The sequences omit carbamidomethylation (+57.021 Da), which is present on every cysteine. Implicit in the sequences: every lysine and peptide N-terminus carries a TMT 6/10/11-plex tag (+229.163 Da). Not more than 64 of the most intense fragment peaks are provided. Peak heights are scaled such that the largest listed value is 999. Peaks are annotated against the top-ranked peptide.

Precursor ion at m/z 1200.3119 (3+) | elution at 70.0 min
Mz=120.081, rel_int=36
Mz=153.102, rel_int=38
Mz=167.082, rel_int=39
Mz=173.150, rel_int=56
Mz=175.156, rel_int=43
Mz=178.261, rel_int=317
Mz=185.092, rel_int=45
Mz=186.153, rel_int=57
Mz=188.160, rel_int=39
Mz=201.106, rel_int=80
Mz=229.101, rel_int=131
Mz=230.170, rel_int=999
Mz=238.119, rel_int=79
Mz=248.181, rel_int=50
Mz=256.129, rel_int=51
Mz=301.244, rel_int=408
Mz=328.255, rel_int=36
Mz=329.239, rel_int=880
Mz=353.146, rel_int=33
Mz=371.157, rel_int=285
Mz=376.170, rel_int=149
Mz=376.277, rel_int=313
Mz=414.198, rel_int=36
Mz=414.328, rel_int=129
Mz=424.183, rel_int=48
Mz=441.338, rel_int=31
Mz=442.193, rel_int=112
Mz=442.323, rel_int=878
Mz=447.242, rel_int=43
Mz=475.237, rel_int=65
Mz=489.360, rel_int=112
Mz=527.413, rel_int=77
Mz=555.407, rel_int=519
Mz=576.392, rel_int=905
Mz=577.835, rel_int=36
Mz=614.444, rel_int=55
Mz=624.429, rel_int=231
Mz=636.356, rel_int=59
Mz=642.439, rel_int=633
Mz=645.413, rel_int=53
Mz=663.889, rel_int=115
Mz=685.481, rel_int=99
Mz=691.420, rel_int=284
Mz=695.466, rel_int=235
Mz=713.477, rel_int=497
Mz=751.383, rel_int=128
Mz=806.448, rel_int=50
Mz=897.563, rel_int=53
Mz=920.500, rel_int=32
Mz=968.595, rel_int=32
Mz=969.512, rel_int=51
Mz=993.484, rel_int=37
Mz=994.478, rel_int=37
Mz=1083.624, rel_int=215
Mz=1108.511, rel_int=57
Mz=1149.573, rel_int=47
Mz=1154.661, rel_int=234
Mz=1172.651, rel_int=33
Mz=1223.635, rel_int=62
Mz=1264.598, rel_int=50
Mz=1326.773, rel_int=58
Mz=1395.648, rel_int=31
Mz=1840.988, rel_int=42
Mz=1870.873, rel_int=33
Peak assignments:
376.277	y1
489.360	y2
576.392	y3
691.420	y4
806.448	y5
969.512	y6
1326.773	y7
663.889	y7++
920.500	y12++
329.239	b1
442.323	b2
555.407	b3
642.439	b4
713.477	b5
897.563	b7
968.595	b8
1083.624	b9
1154.661	b10
624.429	b4-H2O
695.466	b5-H2O
301.244	a1
414.328	a2
527.413	a3
614.444	a4
685.481	a5
167.082	internal-PS-H2O
185.092	internal-PS
201.106	internal-PM-CO
229.101	internal-PM
238.119	internal-SAP-H2O
256.129	internal-SAP
371.157	internal-PSAD
376.170	internal-PMF
442.193	internal-PSADA
475.237	internal-PMFV
636.356	internal-DKY
751.383	internal-DKYD
120.081	imm(F)
230.170	tag ion
Leading candidate: VIISAPSADAPMFVMGVNQDKYDN[+0.9840]SLK
Estimated confidence: very strong
Mods: deamidation on N24
Elemental formula: C152[13C]12H263N34[15N]3O48S2
Theoretical neutral mass: 3597.9031 Da
Error: +3.0 ppm
Bonds covered: 17 of 26
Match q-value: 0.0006

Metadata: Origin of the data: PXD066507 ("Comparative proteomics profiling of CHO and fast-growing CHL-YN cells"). The material is from Cricetulus griseus. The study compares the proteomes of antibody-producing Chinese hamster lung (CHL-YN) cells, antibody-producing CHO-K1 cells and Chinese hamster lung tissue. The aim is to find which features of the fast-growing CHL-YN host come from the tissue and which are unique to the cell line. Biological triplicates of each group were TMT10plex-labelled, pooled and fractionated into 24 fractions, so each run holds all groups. Conditions of this sample: tmt channels: CHO-K1-IgG cells, CHL-YN-IgG cells, lung tissue (triplicates); fraction: 24. The enzyme used for digestion was trypsin. Precursors were fragmented using HCD; instrument: Orbitrap Fusion Lumos.